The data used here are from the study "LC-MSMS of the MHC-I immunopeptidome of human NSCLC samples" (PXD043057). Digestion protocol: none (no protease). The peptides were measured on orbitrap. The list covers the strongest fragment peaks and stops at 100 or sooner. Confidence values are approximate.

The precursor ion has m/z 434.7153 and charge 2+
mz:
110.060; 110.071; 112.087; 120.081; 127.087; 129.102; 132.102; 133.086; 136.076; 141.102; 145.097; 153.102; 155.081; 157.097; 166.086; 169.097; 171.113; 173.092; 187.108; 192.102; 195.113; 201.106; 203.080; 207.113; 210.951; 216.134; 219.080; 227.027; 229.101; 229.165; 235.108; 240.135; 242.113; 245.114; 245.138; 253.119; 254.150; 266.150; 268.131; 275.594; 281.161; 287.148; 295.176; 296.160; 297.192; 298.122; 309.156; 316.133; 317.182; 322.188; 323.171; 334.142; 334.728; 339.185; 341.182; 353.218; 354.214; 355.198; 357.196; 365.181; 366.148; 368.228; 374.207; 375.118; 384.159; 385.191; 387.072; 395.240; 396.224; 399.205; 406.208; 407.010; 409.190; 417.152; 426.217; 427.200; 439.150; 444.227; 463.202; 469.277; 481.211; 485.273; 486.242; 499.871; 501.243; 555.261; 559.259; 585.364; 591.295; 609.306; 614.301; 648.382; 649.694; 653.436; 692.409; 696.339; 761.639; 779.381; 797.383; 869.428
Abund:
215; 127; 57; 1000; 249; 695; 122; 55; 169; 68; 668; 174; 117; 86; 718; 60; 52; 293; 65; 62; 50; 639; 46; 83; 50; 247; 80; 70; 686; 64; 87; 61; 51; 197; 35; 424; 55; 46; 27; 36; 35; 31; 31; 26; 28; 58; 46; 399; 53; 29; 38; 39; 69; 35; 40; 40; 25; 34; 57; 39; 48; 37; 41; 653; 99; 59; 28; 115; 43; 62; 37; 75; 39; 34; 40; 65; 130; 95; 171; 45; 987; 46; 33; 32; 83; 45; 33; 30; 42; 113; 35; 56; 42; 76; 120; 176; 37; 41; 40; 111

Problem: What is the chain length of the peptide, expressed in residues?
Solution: It contains 8 residues.

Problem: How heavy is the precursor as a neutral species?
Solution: 867.416 Da, the result of (m/z minus 1.00728) times 2.

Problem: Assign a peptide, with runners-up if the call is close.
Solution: ATSKPMSF
Confidence in the match: firm

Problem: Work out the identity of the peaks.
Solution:
120.081,Imm-F
145.097,a2
155.081,b2-H2O
166.086,y1
173.092,b2
235.108,y2-H2O
242.113,b3-H2O
253.119,y2
298.122,internal PMS-H2O
316.133,internal PMS
317.182,internal TSK
357.196,internal KPM
366.148,y3-H2O
384.159,y3
444.227,internal SKPM
463.202,y4-H2O
481.211,y4
485.273,b5
591.295,y5-H2O
609.306,y5
696.339,y6
779.381,y7-H2O
797.383,y7